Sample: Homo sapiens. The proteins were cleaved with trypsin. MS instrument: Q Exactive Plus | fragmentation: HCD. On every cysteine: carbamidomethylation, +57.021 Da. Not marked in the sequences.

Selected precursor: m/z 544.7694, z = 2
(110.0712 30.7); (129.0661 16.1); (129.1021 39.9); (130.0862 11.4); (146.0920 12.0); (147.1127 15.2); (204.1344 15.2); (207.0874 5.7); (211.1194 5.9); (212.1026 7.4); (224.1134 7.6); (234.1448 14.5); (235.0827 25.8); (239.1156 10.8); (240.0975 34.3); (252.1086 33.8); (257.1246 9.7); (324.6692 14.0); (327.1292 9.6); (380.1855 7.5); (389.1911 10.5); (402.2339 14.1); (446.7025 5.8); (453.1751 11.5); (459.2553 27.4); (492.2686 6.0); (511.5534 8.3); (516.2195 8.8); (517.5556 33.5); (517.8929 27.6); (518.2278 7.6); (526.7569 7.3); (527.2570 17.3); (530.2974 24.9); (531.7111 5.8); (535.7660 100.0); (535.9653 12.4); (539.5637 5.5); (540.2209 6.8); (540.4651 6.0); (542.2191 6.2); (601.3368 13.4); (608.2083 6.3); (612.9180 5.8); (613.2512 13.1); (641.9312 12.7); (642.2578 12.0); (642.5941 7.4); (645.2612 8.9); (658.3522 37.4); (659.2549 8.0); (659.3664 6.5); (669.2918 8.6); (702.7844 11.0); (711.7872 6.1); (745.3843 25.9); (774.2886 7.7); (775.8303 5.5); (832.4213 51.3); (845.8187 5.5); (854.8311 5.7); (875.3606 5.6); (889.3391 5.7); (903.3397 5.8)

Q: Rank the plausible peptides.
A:
#1 QQSSGAAGPTGK [firm]

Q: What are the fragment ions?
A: 129.07 [internal-GA]; 129.10 [y1-H2O]; 130.09 [y1-NH3]; 147.11 [y1]; 204.13 [y2]; 239.12 [b2-H2O]; 240.10 [b2-NH3]; 257.12 [b2]; 327.13 [b3-NH3]; 402.23 [y4]; 459.26 [y5]; 530.30 [y6]; 535.77 [p-H2O++]; 542.22 [b6-NH3]; 601.34 [y7]; 613.25 [b7-NH3]; 658.35 [y8]; 669.29 [b8-H2O]; 745.38 [y9]; 832.42 [y10]

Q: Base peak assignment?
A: Peak m/z 535.7660 -> p-H2O++: the whole peptide after loss of water.